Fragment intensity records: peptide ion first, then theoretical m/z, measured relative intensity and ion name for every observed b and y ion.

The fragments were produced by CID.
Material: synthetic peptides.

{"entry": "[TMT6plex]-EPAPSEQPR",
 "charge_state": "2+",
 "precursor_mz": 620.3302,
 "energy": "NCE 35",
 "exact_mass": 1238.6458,
 "mass": [272.1717, 357.1825, 359.2128, 400.2303, 456.2656, 527.3027, 529.2729, 711.3875, 713.3577, 784.3948, 840.4301, 881.4476, 968.4886, 1065.5414],
 "height": [30, 10, 390, 120, 30, 130, 10, 30, 100, 30, 200, 1000, 160, 20],
 "label": ["y2", "y6^2+", "b1", "y3", "b2", "b3", "y4", "b5", "y6", "y7", "b6", "y8", "b7", "b8"]}

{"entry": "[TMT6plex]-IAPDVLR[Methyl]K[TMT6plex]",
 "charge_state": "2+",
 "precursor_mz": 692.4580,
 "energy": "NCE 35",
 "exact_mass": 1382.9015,
 "mass": [343.2543, 376.2757, 379.7761, 414.2914, 437.2896, 485.8160, 504.8238, 511.3441, 521.3345, 546.3925, 626.3711, 725.4395, 758.5450, 838.5236, 873.5719, 970.6247, 1008.6403, 1041.6617],
 "height": [500, 330, 310, 580, 40, 120, 250, 20, 140, 30, 920, 50, 1000, 100, 50, 800, 160, 700],
 "label": ["b1", "y1", "y4^2+", "b2", "y5^2+", "y6^2+", "b7^2+", "b3", "y7^2+", "y2", "b4", "b5", "y4", "b6", "y5", "y6", "b7", "y7"]}

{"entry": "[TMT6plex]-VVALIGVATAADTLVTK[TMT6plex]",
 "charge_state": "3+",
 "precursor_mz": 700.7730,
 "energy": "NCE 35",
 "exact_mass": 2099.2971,
 "mass": [376.2757, 395.7654, 477.3234, 576.3918, 688.4033, 689.4759, 725.5123, 782.5338, 790.5236, 881.6022, 905.5505, 952.6393, 976.5876, 1053.6869],
 "height": [710, 14, 812, 594, 43, 1000, 43, 29, 43, 87, 116, 43, 101, 14],
 "label": ["y1", "y5^2+", "y2", "y3", "y12^2+", "y4", "b5", "b6", "y5", "b7", "y6", "b8", "y7", "b9"]}

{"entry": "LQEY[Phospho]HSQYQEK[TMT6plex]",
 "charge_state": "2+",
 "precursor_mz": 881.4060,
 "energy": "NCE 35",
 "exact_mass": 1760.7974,
 "mass": [371.1925, 376.2757, 462.7531, 483.6895, 505.3183, 506.2691, 565.2211, 574.7985, 614.2222, 629.2504, 633.3769, 693.7717, 696.3134, 751.2811, 796.4402, 824.8640, 838.3131, 924.4988, 966.3717, 1011.5308, 1129.4351, 1148.5897, 1257.4937, 1386.5361, 1391.6194, 1520.6620],
 "height": [60, 430, 20, 90, 310, 210, 30, 190, 290, 130, 470, 50, 600, 620, 810, 660, 1000, 290, 250, 600, 90, 230, 110, 60, 20, 10],
 "label": ["b3", "y1", "y5^2+", "b7^2+", "y2", "y6^2+", "b8^2+", "y7^2+", "b4", "b9^2+", "y3", "b10^2+", "y8^2+", "b5", "y4", "y10^2+", "b6", "y5", "b7", "y6", "b8", "y7", "b9", "b10", "y8", "y9"]}

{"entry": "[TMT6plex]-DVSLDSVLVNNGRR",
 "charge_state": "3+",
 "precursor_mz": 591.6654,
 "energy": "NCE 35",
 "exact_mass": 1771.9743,
 "mass": [175.1190, 251.6459, 308.6673, 345.1971, 358.2015, 388.2415, 414.7436, 444.2656, 464.2778, 502.2845, 507.7938, 531.2976, 565.3073, 616.3274, 644.3817, 665.3653, 714.8995, 715.3958, 759.4086, 799.9386, 828.4799, 846.4406, 927.5483, 945.5090, 1058.5931, 1157.6615],
 "height": [40, 20, 20, 70, 30, 10, 140, 40, 100, 30, 1000, 50, 90, 40, 60, 20, 130, 170, 490, 420, 160, 100, 30, 100, 40, 20],
 "label": ["y1", "y4^2+", "y5^2+", "b1", "y6^2+", "y3", "y7^2+", "b2", "y8^2+", "y4", "y9^2+", "b3", "y10^2+", "y5", "b4", "y12^2+", "y13^2+", "y6", "b5", "b13^2+", "y7", "b6", "y8", "b7", "b8", "b9"]}

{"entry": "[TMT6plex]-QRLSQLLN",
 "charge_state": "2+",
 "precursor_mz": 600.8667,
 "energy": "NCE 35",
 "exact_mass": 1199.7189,
 "mass": [246.1448, 358.2288, 421.7559, 478.2979, 487.2875, 514.3299, 534.8400, 574.3195, 627.4139, 714.4460, 842.5046, 843.5047, 955.5886, 1068.6727],
 "height": [10, 20, 90, 240, 20, 70, 1000, 60, 10, 20, 30, 30, 70, 20],
 "label": ["y2", "b1", "b5^2+", "b6^2+", "y4", "b2", "b7^2+", "y5", "b3", "b4", "b5", "y7", "b6", "b7"]}

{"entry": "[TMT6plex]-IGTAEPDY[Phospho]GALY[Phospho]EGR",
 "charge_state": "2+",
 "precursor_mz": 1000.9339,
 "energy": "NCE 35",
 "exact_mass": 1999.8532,
 "mass": [343.2543, 361.1830, 400.2757, 423.1813, 501.3234, 544.6961, 572.3605, 602.2096, 604.2126, 650.7360, 701.4031, 715.2573, 717.2968, 750.7758, 788.3339, 798.4559, 801.2997, 829.8104, 845.3553, 913.4828, 1088.3850, 1156.5125, 1203.4119, 1213.5339, 1284.5710, 1300.4647, 1397.6552, 1429.5073, 1500.5444, 1601.5920, 1640.6848, 1658.6135, 1769.7274, 1826.7489],
 "height": [140, 80, 130, 30, 150, 240, 330, 30, 190, 20, 1000, 70, 160, 30, 100, 120, 30, 120, 290, 810, 730, 80, 170, 60, 90, 900, 100, 50, 60, 60, 130, 110, 40, 70],
 "label": ["b1", "y3", "b2", "y7^2+", "b3", "y8^2+", "b4", "y9^2+", "y4", "y10^2+", "b5", "y11^2+", "y5", "y12^2+", "y6", "b6", "y13^2+", "y14^2+", "y7", "b7", "y8", "b8", "y9", "b9", "b10", "y10", "b11", "y11", "y12", "y13", "b12", "y14", "b13", "b14"]}

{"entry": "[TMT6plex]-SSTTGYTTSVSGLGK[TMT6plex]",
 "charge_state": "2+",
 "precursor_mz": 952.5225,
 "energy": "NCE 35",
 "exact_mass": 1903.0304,
 "mass": [317.2022, 376.2757, 404.2343, 433.2972, 505.2820, 546.3813, 603.4027, 606.3297, 663.3511, 690.4348, 700.3851, 789.5032, 826.4144, 876.5352, 927.4621, 977.5829, 1028.5098, 1078.6306, 1115.5417, 1214.6102, 1241.6938, 1298.7153, 1301.6422, 1358.6637, 1399.7631, 1471.7478, 1500.8107, 1528.7693, 1587.8428],
 "height": [62, 312, 125, 500, 188, 125, 375, 188, 312, 1000, 125, 250, 562, 438, 312, 375, 250, 625, 312, 375, 188, 438, 438, 188, 250, 375, 125, 188, 125],
 "label": ["b1", "y1", "b2", "y2", "b3", "y3", "y4", "b4", "b5", "y5", "y12^2+", "y6", "b6", "y7", "b7", "y8", "b8", "y9", "b9", "b10", "y10", "y11", "b11", "b12", "y12", "b13", "y13", "b14", "y14"]}